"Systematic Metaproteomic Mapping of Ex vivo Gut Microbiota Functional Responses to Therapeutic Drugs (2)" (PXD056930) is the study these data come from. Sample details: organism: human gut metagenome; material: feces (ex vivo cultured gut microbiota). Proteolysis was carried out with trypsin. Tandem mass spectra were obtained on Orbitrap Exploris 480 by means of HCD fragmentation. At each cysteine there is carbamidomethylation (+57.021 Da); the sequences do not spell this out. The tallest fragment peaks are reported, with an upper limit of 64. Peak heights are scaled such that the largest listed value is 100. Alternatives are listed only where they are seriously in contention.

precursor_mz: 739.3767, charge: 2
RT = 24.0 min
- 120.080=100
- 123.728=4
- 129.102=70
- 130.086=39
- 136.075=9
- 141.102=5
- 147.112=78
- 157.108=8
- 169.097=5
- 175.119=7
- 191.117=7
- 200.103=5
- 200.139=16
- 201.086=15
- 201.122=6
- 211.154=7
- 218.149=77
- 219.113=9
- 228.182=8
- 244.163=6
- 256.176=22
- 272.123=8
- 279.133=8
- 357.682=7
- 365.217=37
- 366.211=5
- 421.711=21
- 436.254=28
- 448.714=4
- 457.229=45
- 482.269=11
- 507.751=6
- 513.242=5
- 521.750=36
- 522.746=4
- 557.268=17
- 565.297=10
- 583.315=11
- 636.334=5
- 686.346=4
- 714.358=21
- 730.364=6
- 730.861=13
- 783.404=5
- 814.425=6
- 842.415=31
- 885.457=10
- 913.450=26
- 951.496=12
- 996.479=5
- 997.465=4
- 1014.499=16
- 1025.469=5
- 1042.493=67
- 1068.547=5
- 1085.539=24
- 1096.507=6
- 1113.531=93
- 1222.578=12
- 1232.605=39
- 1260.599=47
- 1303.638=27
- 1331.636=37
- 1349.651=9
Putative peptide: RVPETMQAEAFAK
Match confidence: very strong
Chemical formula: C64H104N18O20S
Theoretical neutral mass: 1476.7395 Da
Error: -0.4 ppm
Explained intensity: 91%
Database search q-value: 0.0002
Measured neutral mass: 1476.739 Da
Annotated peaks:
147.112 → y1+
218.149 → y2+
365.217 → y3+
436.254 → y4+
565.297 → y5+
636.334 → y6+
996.479 → y9+
1222.578 → y11+
256.176 → b2+
482.269 → b4+
583.315 → b5+
714.358 → b6+
357.682 → b6++
842.415 → b7+
421.711 → b7++
913.450 → b8+
457.229 → b8++
1042.493 → b9+
521.750 → b9++
1113.531 → b10+
557.268 → b10++
1260.599 → b11+
1331.636 → b12+
129.102 → y1-H2O+
130.086 → y1-NH3+
200.139 → y2-H2O+
201.122 → y2-NH3+
1303.638 → y12-H2O+
448.714 → b8-NH3++
1025.469 → b9-NH3+
513.242 → b9-NH3++
1096.507 → b10-NH3+
228.182 → a2+
814.425 → a7+
885.457 → a8+
1014.499 → a9+
1085.539 → a10+
1232.605 → a11+
730.364 → prec-H2O++
730.861 → prec-NH3++
191.117 → internal AF-CO
200.103 → internal QA
201.086 → internal AE
219.113 → internal AF
272.123 → internal AEA
120.080 → imm F